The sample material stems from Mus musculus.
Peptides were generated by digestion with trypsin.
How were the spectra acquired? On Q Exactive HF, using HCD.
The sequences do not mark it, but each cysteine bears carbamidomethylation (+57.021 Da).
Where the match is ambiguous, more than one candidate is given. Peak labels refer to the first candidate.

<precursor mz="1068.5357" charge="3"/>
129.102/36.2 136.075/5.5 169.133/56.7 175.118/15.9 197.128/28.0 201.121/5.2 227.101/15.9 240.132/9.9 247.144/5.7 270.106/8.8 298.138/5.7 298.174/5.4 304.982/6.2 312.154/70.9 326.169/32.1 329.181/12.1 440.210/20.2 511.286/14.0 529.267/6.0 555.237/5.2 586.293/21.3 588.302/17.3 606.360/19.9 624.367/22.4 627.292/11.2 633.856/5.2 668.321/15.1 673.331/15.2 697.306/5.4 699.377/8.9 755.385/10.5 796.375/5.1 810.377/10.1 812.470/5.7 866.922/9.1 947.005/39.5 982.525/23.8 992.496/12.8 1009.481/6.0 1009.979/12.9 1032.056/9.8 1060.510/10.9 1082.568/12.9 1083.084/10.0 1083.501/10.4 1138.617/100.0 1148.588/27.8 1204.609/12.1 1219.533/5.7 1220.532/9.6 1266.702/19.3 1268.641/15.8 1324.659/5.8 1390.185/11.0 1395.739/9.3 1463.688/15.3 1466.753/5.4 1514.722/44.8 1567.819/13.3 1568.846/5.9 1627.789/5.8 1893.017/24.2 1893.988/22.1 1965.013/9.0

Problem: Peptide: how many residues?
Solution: Peptide length = 32 residues.

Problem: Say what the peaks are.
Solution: 175.118: y(1), 529.267: y(5), 586.293: y(6), 699.377: y(7), 812.470: y(8), 1138.617: y(12), 1266.702: y(13), 633.856: y(13)^2, 1395.739: y(14), 1567.819: y(16), 1893.017: y(19), 947.005: y(19)^2, 982.525: y(20)^2, 1032.056: y(21)^2, 1082.568: y(22)^2, 1204.609: y(24)^2, 1268.641: y(26)^2, 1390.185: y(28)^2, 992.496: y(30)^3, 326.169: b(3), 668.321: b(6), 796.375: b(8), 201.121: a(2), 298.174: a(3), 298.138: int APE, 312.154: int DPV, 329.181: int AEK, 440.210: int PVDQ, 627.292: int PEVTAE

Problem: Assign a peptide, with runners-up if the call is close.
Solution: LDPVDQGAEDTVAPEVTAEKPTGALLGPGAER (confidence 0.99)